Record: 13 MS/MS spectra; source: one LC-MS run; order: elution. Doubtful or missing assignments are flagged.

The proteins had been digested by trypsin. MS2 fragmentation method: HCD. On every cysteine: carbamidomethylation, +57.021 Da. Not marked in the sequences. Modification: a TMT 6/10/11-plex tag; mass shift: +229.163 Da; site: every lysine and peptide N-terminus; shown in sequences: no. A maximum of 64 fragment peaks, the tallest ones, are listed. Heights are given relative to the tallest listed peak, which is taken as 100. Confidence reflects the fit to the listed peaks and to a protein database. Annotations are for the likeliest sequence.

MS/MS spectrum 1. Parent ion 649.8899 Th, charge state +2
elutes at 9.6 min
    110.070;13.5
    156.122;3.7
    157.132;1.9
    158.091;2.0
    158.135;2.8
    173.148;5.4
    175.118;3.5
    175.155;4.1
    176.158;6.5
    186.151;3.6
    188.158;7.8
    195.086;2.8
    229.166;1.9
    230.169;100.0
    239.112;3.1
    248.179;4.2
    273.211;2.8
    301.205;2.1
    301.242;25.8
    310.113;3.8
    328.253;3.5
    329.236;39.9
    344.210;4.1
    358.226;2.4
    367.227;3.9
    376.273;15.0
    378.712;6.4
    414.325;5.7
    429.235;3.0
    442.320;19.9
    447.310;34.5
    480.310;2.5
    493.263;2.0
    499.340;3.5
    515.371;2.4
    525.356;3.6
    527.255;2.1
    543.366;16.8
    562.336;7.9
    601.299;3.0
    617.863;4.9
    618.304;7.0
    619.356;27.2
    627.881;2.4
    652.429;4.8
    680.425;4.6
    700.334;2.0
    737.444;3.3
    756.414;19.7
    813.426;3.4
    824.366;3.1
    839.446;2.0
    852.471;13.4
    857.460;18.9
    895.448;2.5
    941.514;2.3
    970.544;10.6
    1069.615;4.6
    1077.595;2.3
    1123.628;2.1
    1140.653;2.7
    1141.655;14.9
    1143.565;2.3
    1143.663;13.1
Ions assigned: 110.070 = imm(H), 195.086 = int(HG), 230.169 = cleaved tag, 239.112 = int(TH), 301.242 = a(1), 310.113 = int(HGD), 329.236 = b(1), 376.273 = y(1), 378.712 = y(5)++, 414.325 = a(2), 429.235 = y(6)++, 442.320 = b(2), 447.310 = y(2), 515.371 = a(3), 525.356 = b(3)-H2O, 543.366 = b(3), 562.336 = y(3), 619.356 = y(4), 652.429 = a(4), 680.425 = b(4), 737.444 = b(5), 756.414 = y(5), 839.446 = y(6)-H2O, 852.471 = b(6), 857.460 = y(6), 970.544 = y(7)
Peptide call: VITHGDAK [99%]
Modifications: only the fixed ones; Intensity explained: 73%; Precursor neutral mass: 1297.765 Da

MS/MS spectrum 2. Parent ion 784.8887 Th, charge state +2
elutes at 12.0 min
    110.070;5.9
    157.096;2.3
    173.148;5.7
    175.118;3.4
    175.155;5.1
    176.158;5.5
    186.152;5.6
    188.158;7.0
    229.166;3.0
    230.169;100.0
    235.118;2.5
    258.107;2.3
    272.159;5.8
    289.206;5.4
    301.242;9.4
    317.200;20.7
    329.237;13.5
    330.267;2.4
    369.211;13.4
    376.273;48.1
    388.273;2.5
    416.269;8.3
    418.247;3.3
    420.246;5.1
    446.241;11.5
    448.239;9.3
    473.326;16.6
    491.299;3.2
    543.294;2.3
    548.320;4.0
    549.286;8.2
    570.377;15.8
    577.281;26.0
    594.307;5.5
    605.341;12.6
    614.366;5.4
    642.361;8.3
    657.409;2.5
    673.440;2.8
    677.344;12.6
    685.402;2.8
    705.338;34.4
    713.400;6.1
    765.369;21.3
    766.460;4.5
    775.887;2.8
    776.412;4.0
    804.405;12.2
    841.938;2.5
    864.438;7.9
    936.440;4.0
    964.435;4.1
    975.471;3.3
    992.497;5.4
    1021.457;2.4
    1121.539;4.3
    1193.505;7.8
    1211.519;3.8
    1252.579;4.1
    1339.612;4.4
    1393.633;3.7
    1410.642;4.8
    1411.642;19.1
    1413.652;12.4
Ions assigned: 230.169 = cleaved tag, 258.107 = int(EQ), 289.206 = a(1), 317.200 = b(1), 376.273 = y(1), 420.246 = a(2), 448.239 = b(2), 491.299 = y(2), 548.320 = y(3), 549.286 = a(3), 577.281 = b(3), 605.341 = y(4), 677.344 = a(4), 705.338 = b(4), 765.369 = y(5), 775.887 = precursor-H2O++, 776.412 = a(5), 804.405 = b(5), 864.438 = y(6), 936.440 = a(6), 964.435 = b(6), 975.471 = y(7)-NH3, 992.497 = y(7), 1021.457 = b(7), 1121.539 = y(8), 1193.505 = b(9), 1252.579 = y(9)
Peptide call: SMEQVCGGDK [99%]
Modifications: only the fixed ones; Intensity explained: 61%; Precursor neutral mass: 1567.763 Da

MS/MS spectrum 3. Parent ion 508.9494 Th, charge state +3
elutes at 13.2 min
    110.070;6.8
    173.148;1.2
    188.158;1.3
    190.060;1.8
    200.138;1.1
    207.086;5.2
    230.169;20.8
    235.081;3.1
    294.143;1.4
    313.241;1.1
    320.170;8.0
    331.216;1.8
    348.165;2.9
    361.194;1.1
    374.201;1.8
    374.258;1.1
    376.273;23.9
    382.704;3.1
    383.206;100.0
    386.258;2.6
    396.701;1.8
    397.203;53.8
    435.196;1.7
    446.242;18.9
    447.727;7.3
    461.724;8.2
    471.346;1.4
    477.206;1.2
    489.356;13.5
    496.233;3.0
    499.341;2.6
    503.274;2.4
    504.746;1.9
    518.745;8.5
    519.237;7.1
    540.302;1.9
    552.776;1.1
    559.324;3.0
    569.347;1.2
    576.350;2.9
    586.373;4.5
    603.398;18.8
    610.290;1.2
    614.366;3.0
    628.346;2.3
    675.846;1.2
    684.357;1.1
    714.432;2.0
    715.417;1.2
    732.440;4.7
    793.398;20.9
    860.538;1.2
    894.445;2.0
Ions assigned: 110.070 = imm(H), 207.086 = int(N[Ammonia-loss]H-CO), 230.169 = cleaved tag, 235.081 = int(N[Ammonia-loss]H), 331.216 = b(1), 348.165 = int(LN[Ammonia-loss]H), 376.273 = y(1), 397.203 = b(5)++, 446.242 = b(2), 461.724 = b(6)++, 471.346 = y(2)-H2O, 477.206 = int(LN[Ammonia-loss]HE), 489.356 = y(2), 503.274 = precursor-NH3+++, 518.745 = b(7)++, 540.302 = y(7)++, 559.324 = b(3), 586.373 = y(3)-NH3, 603.398 = y(3), 714.432 = y(4)-H2O, 715.417 = y(4)-NH3, 732.440 = y(4), 793.398 = b(5)
Peptide call: TDLN[Ammonia-loss]HENLK [75%]; else something unlisted [25%]
Precursor neutral mass: 1523.826 Da

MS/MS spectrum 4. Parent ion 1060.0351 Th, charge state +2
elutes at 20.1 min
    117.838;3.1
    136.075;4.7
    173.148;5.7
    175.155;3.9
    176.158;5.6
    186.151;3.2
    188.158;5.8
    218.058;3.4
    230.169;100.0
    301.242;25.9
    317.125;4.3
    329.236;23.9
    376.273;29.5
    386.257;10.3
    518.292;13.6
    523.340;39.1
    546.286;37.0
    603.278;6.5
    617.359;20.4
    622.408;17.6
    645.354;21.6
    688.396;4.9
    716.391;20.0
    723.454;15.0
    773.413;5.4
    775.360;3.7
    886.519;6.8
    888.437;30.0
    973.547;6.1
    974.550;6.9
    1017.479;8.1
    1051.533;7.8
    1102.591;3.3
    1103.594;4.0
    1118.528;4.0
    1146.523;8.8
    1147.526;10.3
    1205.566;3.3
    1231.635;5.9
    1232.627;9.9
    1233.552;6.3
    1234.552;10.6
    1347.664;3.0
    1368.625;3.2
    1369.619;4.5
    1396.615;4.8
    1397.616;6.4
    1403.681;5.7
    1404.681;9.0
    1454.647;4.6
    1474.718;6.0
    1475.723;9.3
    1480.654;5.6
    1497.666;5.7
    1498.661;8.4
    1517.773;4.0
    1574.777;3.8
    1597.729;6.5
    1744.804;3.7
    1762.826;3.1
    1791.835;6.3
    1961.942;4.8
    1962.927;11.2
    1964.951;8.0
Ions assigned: 136.075 = imm(Y), 218.058 = int(GC), 230.169 = cleaved tag, 301.242 = a(1), 317.125 = int(GCV), 329.236 = b(1), 376.273 = y(1), 386.257 = b(2), 518.292 = a(3), 523.340 = y(2), 546.286 = b(3), 617.359 = a(4), 622.408 = y(3), 645.354 = b(4), 688.396 = a(5), 716.391 = b(5), 723.454 = y(4), 773.413 = b(6), 886.519 = y(5), 888.437 = b(7), 973.547 = y(6), 974.550 = y(6) isotope, 1017.479 = b(8), 1102.591 = y(7), 1103.594 = y(7) isotope, 1118.528 = a(9), 1146.523 = b(9), 1147.526 = b(9) isotope, 1205.566 = a(10), 1231.635 = y(8), 1233.552 = b(10), 1368.625 = a(11), 1369.619 = a(11) isotope, 1396.615 = b(11), 1397.616 = b(11) isotope, 1403.681 = y(10), 1404.681 = y(10) isotope, 1474.718 = y(11), 1475.723 = y(11) isotope, 1497.666 = b(12), 1498.661 = b(12) isotope
Peptide call: VGCVAGDEESYTVFK [99%]
Modifications: only the fixed ones; Intensity explained: 81%; Precursor neutral mass: 2118.056 Da

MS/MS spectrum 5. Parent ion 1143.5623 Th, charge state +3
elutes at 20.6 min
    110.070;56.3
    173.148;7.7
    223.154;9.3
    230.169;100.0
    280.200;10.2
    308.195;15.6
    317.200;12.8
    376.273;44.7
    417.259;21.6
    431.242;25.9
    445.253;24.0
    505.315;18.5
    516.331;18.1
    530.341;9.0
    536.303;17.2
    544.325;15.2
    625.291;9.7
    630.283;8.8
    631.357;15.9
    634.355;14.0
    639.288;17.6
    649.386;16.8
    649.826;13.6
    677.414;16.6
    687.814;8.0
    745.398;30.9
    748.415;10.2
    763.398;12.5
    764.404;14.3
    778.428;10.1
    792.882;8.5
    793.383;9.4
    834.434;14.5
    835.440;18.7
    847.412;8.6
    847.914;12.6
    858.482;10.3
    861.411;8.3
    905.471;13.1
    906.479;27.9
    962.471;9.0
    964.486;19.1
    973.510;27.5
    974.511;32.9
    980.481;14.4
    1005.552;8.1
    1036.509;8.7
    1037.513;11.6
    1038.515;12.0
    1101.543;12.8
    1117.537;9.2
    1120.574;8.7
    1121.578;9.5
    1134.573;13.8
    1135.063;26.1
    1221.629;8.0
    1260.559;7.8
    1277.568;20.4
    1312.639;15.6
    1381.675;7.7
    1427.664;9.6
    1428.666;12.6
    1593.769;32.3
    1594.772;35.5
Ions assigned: 110.070 = imm(H), 230.169 = cleaved tag, 308.195 = int(PPL), 376.273 = y(1), 445.253 = int(PPLH), 536.303 = y(2), 630.283 = b(8)-H2O++, 639.288 = b(8)++, 649.386 = y(3), 687.814 = b(9)++, 748.415 = b(4), 778.428 = y(4), 792.882 = b(11)++, 793.383 = b(11)++ isotope, 835.440 = b(5), 861.411 = b(12)++, 906.479 = y(5), 964.486 = b(6), 1005.552 = y(6), 1117.537 = b(7), 1221.629 = y(8), 1277.568 = b(8), 1593.769 = y(12), 1594.772 = y(12) isotope
Peptide call: QNYLSEH[Oxidation]CPPLHIPGSMSEVQELCK via the M+1 peak [99%]
Modifications: oxidation on H7; Intensity explained: 48%; Precursor neutral mass: 3427.665 Da (M+1 peak)

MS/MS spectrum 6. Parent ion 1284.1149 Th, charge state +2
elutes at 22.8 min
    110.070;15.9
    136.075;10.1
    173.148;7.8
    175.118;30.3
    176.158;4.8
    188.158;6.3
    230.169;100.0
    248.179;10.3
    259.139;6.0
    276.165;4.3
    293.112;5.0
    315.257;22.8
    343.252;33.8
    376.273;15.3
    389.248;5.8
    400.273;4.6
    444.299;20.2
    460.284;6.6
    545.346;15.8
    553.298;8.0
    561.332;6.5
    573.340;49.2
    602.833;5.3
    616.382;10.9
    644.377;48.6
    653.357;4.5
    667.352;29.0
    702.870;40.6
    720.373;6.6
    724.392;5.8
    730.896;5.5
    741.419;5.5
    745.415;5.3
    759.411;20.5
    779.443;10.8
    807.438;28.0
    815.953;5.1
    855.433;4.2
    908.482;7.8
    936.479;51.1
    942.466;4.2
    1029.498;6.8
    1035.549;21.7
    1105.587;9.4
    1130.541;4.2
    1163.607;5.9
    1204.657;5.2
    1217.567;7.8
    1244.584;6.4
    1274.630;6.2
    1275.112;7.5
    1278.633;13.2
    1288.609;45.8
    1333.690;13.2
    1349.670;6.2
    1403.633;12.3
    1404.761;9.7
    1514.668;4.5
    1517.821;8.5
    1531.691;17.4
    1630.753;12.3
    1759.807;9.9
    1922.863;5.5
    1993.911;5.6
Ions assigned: 136.075 = imm(Y), 175.118 = y(1), 230.169 = cleaved tag, 259.139 = y(2)-NH3, 276.165 = y(2), 293.112 = int(YE), 315.257 = a(1), 343.252 = b(1), 389.248 = y(3), 444.299 = b(2), 460.284 = y(4), 545.346 = a(3), 561.332 = y(5), 573.340 = b(3), 616.382 = a(4), 644.377 = b(4), 724.392 = y(6), 779.443 = a(5), 807.438 = b(5), 855.433 = y(7), 908.482 = a(6), 936.479 = b(6), 942.466 = y(8), 1029.498 = y(9), 1035.549 = b(7), 1130.541 = y(10), 1163.607 = b(8), 1217.567 = y(11), 1275.112 = precursor-NH3++, 1278.633 = b(9), 1288.609 = y(12), 1349.670 = b(10), 1403.633 = y(13), 1514.668 = y(14)-NH3, 1531.691 = y(14), 1630.753 = y(15), 1759.807 = y(16), 1922.863 = y(17), 1993.911 = y(18)
Peptide call: LTEAYEVQDASTSSMYTALTR via the M+1 peak [90%]
Modifications: only the fixed ones; Intensity explained: 72%; Precursor neutral mass: 2566.215 Da (M+1 peak)

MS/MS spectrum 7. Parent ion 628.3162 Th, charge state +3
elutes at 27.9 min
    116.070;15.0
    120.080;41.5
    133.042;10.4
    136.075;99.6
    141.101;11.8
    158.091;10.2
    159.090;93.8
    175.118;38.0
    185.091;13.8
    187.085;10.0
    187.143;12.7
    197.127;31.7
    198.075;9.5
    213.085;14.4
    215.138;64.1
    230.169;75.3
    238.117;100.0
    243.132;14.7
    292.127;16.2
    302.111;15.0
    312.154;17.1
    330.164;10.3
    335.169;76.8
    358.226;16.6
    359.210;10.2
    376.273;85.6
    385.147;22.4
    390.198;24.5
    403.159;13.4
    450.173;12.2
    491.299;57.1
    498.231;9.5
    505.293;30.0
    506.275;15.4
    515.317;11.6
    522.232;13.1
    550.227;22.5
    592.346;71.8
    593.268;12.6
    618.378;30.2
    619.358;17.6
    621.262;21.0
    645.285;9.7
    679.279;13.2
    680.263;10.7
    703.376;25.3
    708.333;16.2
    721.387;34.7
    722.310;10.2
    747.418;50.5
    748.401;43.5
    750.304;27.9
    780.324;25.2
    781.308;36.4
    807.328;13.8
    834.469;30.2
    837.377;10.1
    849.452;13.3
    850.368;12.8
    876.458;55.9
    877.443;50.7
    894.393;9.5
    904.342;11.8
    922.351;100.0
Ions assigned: 120.080 = imm(F), 133.042 = imm(C(cam)), 158.091 = y(1)-NH3, 175.118 = y(1), 230.169 = cleaved tag, 358.226 = b(1), 450.173 = y(3), 505.293 = b(2), 618.378 = b(3), 680.263 = y(5), 747.418 = b(4), 781.308 = y(6), 876.458 = b(5), 894.393 = y(7)
Peptide call: QFLEELLTTQ[Deamidated]CDR [90%]
Modifications: deamidation on Q10; Intensity explained: 22%; Precursor neutral mass: 1881.927 Da

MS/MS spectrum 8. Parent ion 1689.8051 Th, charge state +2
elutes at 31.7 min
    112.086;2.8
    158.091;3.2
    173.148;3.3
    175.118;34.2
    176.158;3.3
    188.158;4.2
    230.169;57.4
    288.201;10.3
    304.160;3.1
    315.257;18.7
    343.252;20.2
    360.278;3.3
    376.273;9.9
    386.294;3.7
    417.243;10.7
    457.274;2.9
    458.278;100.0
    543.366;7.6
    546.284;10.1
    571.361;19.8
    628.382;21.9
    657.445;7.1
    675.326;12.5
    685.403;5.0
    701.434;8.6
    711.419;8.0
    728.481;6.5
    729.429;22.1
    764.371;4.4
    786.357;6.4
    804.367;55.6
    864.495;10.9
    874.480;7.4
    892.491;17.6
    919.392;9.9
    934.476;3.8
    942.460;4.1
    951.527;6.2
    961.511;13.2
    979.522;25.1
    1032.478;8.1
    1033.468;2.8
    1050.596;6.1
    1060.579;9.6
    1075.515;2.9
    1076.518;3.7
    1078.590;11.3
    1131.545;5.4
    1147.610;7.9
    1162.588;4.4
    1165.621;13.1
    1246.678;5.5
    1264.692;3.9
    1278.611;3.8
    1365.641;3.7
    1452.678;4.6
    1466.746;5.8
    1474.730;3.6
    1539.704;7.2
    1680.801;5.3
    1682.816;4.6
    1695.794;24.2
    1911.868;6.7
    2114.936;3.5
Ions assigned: 112.086 = imm(R-NH3), 158.091 = y(1)-NH3, 175.118 = y(1), 230.169 = cleaved tag, 304.160 = y(2), 315.257 = a(1), 343.252 = b(1), 417.243 = y(3), 458.278 = b(2), 543.366 = a(3), 546.284 = y(4), 571.361 = b(3), 628.382 = b(4), 675.326 = y(5), 701.434 = a(5), 711.419 = b(5)-H2O, 729.429 = b(5), 786.357 = y(6)-H2O, 804.367 = y(6), 864.495 = a(6), 874.480 = b(6)-H2O, 892.491 = b(6), 919.392 = y(7), 951.527 = a(7), 961.511 = b(7)-H2O, 979.522 = b(7), 1032.478 = y(8), 1050.596 = a(8), 1060.579 = b(8)-H2O, 1078.590 = b(8), 1131.545 = y(9), 1147.610 = b(9)-H2O, 1165.621 = b(9), 1246.678 = b(10)-H2O, 1264.692 = b(10), 1278.611 = y(10), 1365.641 = y(11), 1452.678 = y(12), 1466.746 = b(12), 1539.704 = y(13), 1680.801 = precursor-NH3++, 1682.816 = b(14), 1695.794 = y(15), 1911.868 = y(17)
Peptide call: IDIGTYSVSVSDTDGVSSSFVLDEEELER via the M+1 peak [99%]
Modifications: only the fixed ones; Intensity explained: 88%; Precursor neutral mass: 3377.596 Da (M+1 peak)

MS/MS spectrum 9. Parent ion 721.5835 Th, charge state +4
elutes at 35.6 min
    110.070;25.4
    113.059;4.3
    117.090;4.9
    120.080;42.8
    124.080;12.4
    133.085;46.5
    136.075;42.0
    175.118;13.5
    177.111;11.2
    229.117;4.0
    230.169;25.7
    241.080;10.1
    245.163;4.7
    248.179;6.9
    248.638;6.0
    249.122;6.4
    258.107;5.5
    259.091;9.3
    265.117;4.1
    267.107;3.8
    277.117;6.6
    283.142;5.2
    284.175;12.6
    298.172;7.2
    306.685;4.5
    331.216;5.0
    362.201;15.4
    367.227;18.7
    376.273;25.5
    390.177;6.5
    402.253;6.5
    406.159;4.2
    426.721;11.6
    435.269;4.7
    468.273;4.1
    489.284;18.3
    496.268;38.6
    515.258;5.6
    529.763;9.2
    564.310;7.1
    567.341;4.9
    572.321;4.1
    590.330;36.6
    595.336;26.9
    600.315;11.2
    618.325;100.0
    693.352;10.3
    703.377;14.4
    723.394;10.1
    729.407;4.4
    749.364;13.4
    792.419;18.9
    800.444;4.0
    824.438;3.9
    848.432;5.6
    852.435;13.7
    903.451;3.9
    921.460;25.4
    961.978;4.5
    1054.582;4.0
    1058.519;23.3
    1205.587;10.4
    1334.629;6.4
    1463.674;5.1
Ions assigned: 110.070 = imm(H), 120.080 = imm(F), 136.075 = imm(Y), 175.118 = y(1), 229.117 = int(EV), 230.169 = cleaved tag, 241.080 = int(EE-H2O), 248.638 = b(2)++, 249.122 = int(FE-CO), 258.107 = int(QE), 259.091 = int(EE), 267.107 = int(HE), 277.117 = int(FE), 298.172 = b(3)++, 362.201 = b(4)++, 367.227 = b(1), 406.159 = int(FEE), 426.721 = b(5)++, 435.269 = y(3), 468.273 = a(2), 496.268 = b(2), 529.763 = y(8)++, 564.310 = y(4), 567.341 = a(3), 595.336 = b(3), 693.352 = y(5), 723.394 = b(4), 792.419 = y(6), 824.438 = a(5), 852.435 = b(5), 903.451 = y(7)-H2O, 921.460 = y(7), 1058.519 = y(8), 1205.587 = y(9), 1334.629 = y(10), 1463.674 = y(11)
Peptide call: HEVQEYFEEEEFHEVEEFIR [99%]
Modifications: only the fixed ones; Intensity explained: 56%; Precursor neutral mass: 2882.305 Da

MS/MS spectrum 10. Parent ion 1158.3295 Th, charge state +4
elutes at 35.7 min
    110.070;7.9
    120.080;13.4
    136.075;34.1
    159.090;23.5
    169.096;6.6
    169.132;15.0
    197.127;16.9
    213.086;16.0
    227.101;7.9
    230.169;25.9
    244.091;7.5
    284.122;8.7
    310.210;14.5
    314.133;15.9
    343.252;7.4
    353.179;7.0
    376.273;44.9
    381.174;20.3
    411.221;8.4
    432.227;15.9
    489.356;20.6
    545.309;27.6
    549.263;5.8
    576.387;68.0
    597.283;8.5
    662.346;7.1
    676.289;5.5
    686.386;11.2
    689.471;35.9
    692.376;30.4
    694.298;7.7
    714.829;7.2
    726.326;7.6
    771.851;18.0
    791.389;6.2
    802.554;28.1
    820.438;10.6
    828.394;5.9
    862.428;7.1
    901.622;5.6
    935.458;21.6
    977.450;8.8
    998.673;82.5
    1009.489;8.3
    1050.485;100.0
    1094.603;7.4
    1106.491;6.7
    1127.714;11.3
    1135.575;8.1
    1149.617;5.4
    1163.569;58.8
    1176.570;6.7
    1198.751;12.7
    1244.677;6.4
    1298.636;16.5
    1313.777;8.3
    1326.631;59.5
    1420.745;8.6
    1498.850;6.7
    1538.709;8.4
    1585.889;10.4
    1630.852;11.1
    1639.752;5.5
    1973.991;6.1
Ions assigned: 120.080 = imm(F), 136.075 = imm(Y), 159.090 = imm(W), 169.096 = int(PA), 169.132 = int(PV-CO), 197.127 = int(PV), 213.086 = int(PD), 227.101 = int(PE), 230.169 = cleaved tag, 244.091 = int(QD), 284.122 = int(GPE), 310.210 = int(PVL), 314.133 = int(PDT), 353.179 = int(TPGP), 376.273 = y(1), 381.174 = int(PGPE), 411.221 = int(EPAL), 432.227 = b(2), 489.356 = y(2), 545.309 = b(3), 549.263 = int(PGPEPA), 576.387 = y(3), 597.283 = int(PALEAD), 689.471 = y(4), 692.376 = b(4), 802.554 = y(5), 820.438 = b(5), 901.622 = y(6), 935.458 = b(6), 998.673 = y(7), 1050.485 = b(7), 1127.714 = y(8), 1135.575 = a(8), 1163.569 = b(8), 1198.751 = y(9), 1298.636 = a(9), 1313.777 = y(10), 1326.631 = b(9), 1498.850 = y(12), 1538.709 = b(11), 1585.889 = y(13), 1639.752 = b(12)
Peptide call: SDLFQDDLYPDTPGPEPALEADEWLSGQDAEPVLISLK via the M+1 peak [99%]
Modifications: only the fixed ones; Intensity explained: 85%; Precursor neutral mass: 4629.289 Da (M+1 peak)

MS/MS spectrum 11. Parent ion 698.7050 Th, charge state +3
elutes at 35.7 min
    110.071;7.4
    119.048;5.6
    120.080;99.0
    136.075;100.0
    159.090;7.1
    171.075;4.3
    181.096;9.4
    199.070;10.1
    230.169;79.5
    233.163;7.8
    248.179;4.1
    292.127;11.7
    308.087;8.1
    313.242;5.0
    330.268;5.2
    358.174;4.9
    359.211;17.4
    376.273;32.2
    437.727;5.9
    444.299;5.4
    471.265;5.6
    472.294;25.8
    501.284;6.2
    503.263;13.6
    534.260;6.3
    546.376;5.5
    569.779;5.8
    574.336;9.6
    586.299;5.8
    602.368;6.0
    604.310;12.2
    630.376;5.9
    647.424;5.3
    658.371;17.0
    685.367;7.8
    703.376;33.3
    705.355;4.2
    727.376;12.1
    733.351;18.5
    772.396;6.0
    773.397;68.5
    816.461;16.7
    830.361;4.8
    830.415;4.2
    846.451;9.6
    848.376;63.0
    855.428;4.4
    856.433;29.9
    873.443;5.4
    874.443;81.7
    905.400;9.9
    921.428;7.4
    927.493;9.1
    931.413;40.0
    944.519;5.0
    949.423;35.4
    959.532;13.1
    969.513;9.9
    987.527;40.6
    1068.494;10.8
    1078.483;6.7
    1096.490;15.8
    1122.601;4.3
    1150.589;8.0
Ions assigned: 136.075 = imm(Y), 159.090 = imm(W), 171.075 = int(T[Dehydrated]D-CO), 199.070 = int(T[Dehydrated]D), 230.169 = cleaved tag, 292.127 = int(YQ), 359.211 = b(1), 376.273 = y(1), 444.299 = a(2), 472.294 = b(2), 574.336 = y(3), 630.376 = a(3), 658.371 = b(3), 685.367 = y(4)-H2O, 703.376 = y(4), 773.397 = b(4), 816.461 = y(5), 846.451 = a(5), 856.433 = b(5)-H2O, 874.443 = b(5), 927.493 = y(6)-NH3, 944.519 = y(6), 959.532 = a(6), 969.513 = b(6)-H2O, 987.527 = b(6), 1122.601 = a(7), 1150.589 = b(7)
Peptide call: ELWDTLYQLET[Dehydrated]DK [55%]; else ELWDTLYQLETD[Dehydrated]K [25%]; else ELWDTLYQLE[Dehydrated]TDK [10%]
These differ only in where the modification sits.
Precursor neutral mass: 2093.093 Da

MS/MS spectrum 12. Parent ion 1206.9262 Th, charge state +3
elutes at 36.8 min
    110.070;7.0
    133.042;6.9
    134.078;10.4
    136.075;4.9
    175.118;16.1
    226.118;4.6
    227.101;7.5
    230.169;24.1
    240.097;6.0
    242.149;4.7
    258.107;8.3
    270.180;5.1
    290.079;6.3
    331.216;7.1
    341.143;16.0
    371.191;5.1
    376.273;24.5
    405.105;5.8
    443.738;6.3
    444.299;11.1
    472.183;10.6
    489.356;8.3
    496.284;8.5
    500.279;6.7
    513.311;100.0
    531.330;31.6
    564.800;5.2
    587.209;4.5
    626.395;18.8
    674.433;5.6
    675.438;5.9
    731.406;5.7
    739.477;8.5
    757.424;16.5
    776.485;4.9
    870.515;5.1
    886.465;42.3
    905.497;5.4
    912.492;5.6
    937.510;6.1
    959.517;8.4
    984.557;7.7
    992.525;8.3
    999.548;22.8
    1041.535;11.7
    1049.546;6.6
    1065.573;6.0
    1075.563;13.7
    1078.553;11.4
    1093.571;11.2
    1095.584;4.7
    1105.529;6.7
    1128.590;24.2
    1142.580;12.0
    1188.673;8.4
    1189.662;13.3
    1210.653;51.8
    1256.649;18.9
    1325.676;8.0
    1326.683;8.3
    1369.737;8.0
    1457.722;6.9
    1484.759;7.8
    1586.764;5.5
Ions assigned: 133.042 = imm(C(cam)), 175.118 = y(1), 226.118 = int(PAG), 227.101 = int(PE), 230.169 = cleaved tag, 240.097 = int(EQ-H2O), 242.149 = int(QL), 258.107 = int(EQ), 290.079 = int(CE), 331.216 = b(1), 341.143 = int(PEN), 371.191 = int(LEQ), 405.105 = int(DCE), 444.299 = b(2), 472.183 = int(PENM), 496.284 = y(5)-NH3, 513.311 = y(5), 531.330 = b(3), 626.395 = y(6), 739.477 = y(7), 757.424 = b(5), 870.515 = y(8), 886.465 = b(6), 984.557 = y(9), 999.548 = b(7), 1095.584 = y(10)-H2O, 1128.590 = b(8), 1210.653 = y(11), 1256.649 = b(9), 1325.676 = y(12), 1326.683 = y(12) isotope, 1369.737 = b(10), 1484.759 = b(11)
Peptide call: TLSPEELEQLDCELQEM[Oxidation]DPENMLLPAGLR via the M+3 peak [85%]; else something unlisted [15%]
Modifications: oxidation on M17; Intensity explained: 68%; Precursor neutral mass: 3617.757 Da (M+3 peak)

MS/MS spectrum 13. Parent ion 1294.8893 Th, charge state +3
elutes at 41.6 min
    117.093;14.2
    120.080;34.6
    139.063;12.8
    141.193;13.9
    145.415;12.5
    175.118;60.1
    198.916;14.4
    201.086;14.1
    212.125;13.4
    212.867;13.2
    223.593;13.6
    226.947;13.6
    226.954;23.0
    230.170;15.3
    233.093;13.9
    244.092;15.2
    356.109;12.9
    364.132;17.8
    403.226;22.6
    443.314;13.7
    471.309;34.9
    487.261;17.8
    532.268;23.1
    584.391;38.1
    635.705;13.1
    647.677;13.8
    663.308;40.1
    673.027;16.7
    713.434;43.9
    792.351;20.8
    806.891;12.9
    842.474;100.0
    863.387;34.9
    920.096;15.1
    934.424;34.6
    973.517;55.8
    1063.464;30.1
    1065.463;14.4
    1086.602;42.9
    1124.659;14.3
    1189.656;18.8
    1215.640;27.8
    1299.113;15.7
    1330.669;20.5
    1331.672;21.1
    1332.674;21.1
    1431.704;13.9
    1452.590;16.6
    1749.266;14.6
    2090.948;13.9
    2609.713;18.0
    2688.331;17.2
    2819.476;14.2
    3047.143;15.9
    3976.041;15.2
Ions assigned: 120.080 = imm(F), 175.118 = y(1), 201.086 = int(EA), 230.170 = cleaved tag, 244.092 = int(DQ), 403.226 = y(3), 443.314 = a(3), 471.309 = b(3), 532.268 = y(4), 584.391 = b(4), 663.308 = y(5), 713.434 = b(5), 792.351 = y(6), 842.474 = b(6), 863.387 = y(7), 934.424 = y(8), 973.517 = b(7), 1063.464 = y(9), 1086.602 = b(8), 1215.640 = b(9), 1330.669 = b(10), 1331.672 = b(10) isotope, 1332.674 = b(10) 2nd isotope, 1431.704 = b(11), 1452.590 = y(12)
Peptide call: AGIIEEMLEDTFESM[Oxidation]DDQEEMEEAAEMEIDR via the M+2 peak [80%]; else AGIIEEMLEDTFESMDDQEEM[Oxidation]EEAAEMEIDR via the M+2 peak [5%]
These differ only in where the modification sits.
Precursor neutral mass: 3881.646 Da (M+2 peak)